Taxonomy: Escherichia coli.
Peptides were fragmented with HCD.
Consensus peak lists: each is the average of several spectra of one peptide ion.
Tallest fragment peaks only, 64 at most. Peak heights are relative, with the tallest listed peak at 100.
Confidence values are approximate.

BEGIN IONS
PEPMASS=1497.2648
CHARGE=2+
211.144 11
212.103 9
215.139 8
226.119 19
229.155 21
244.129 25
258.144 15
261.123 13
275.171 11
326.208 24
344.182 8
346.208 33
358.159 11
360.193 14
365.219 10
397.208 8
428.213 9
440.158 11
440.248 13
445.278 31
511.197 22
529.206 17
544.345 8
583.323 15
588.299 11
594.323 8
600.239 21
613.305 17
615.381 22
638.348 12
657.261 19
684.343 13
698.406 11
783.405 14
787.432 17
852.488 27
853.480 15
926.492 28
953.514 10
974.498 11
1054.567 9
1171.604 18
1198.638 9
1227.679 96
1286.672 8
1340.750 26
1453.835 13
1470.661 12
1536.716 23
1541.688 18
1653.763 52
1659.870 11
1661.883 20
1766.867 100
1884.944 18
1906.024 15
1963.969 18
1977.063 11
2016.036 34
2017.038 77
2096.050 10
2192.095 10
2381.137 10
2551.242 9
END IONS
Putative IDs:
  E(pyro)QMSAAGFTLAGADHAIIPVMLGDAVVAQK (confidence 90%)
Modifications: cyclisation to pyroglutamate on E1 | Elemental formula: C132H213N35O40S2 | Calculated mass: 2992.5150 Da | Bonds covered: 12 of 29 | From protein: 2-amino-3-ketobutyrate coenzyme A ligase (kbl, P0AB77) | Position in protein: 311-340 | Protein's organism: Escherichia coli | Order not fixed by the main ion series: E1-A5, F8-A16, P19-L22, G23-D24, Q29-K30
Annotated peaks: {"211.144": "internal IP", "212.103": "a2", "215.139": "internal TL", "258.144": "y2-NH3", "275.171": "y2", "346.208": "y3", "440.158": "b4-H2O", "445.278": "y4", "511.197": "b5-H2O", "529.206": "b5", "544.345": "y5", "600.239": "b6", "613.305": "internal PVMLGD", "615.381": "y6", "657.261": "b7", "787.432": "y8", "1227.679": "y12", "1340.750": "y13", "1453.835": "y14", "1653.763": "b17", "1766.867": "b18"}